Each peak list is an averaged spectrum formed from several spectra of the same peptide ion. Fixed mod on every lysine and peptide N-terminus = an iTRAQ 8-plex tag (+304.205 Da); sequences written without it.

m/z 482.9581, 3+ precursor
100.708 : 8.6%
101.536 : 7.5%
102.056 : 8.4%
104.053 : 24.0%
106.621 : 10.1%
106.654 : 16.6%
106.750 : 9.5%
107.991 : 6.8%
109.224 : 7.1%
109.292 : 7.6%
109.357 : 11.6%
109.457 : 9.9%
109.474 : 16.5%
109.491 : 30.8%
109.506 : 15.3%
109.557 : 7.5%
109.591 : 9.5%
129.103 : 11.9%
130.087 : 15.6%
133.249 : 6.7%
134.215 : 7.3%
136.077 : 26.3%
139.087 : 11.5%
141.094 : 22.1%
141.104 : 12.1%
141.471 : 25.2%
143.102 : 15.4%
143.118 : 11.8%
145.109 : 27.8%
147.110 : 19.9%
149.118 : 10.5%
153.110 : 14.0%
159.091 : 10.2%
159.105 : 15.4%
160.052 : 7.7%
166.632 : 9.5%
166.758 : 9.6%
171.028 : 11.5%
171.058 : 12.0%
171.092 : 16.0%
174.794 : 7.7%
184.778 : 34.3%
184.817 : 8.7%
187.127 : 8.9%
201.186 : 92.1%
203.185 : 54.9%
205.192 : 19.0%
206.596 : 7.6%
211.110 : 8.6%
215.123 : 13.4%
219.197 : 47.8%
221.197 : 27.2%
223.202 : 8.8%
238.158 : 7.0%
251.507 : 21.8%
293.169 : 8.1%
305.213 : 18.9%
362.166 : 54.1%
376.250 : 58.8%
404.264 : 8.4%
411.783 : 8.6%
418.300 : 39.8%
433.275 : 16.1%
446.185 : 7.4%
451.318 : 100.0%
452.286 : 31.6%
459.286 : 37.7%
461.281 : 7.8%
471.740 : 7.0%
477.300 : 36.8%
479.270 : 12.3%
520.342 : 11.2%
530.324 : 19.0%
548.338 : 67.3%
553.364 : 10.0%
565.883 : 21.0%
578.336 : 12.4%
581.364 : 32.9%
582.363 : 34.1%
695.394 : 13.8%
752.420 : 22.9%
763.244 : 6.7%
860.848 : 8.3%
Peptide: ATAFGLMK
Estimated probability: 99%
Competing matches: none
Modifications: only the fixed ones
Elemental formula: C52[13C]14H111N15[15N]2O16S
Calculated monoisotopic mass: 1445.8526 Da
Matched intensity: 27%
Backbone bonds with an ion: 7 of 7
Source protein: Glucose-1-phosphate adenylyltransferase small subunit, chloroplastic (APS1, P55228)
Residues: 247-254
Protein's organism: Arabidopsis thaliana
Order taken from the database: none
Labelled peaks: immonium M 104.053, whole tag 305.213, b1 376.250, y1 451.318, b2-H2O 459.286, b2 477.300, a3 520.342, b3-H2O 530.324, b3 548.338, y2 582.363, b4 695.394, b5 752.420

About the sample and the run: This sample is of Arabidopsis thaliana origin. Fragmentation type: HCD.